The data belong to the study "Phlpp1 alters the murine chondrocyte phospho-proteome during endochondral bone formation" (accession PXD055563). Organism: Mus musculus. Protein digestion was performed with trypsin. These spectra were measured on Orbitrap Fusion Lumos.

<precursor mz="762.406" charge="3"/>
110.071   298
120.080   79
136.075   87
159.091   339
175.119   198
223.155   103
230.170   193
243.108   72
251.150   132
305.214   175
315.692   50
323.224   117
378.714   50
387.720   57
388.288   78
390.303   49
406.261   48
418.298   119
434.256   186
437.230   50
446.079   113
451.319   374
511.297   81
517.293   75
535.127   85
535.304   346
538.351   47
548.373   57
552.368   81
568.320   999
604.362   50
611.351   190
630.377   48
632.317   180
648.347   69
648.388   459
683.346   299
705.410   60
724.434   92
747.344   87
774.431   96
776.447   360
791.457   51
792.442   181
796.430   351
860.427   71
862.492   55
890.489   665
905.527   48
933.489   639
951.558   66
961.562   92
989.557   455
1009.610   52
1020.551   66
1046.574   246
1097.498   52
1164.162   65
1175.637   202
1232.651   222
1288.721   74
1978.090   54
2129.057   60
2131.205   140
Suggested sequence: [+304.2071]-ETLQNVWIHLDGP[+15.9949]GVMR - 0.65; [+304.2071]-ETLQNVWIHLDGPGVM[+15.9949]R - 0.30
From protein: Coagulation factor XIII A chain (F13a1, Q8BH61)
Protein positions: 659-675
Neutral mass: 2284.196 Da
Matched peaks (top candidate): 175.119 y1 | 632.317 y6 | 747.344 y7 | 860.427 y8 | 434.256 b1 | 535.304 b2 | 648.388 b3 | 776.447 b4 | 890.489 b5 | 989.557 b6 | 1175.637 b7 | 1288.721 b8 | 517.293 b2-H2O | 630.377 b3-H2O | 406.261 a1 | 862.492 a5 | 961.562 a6 | 437.230 WIH internal | 110.071 immonium H | 159.091 immonium W | 305.214 tag ion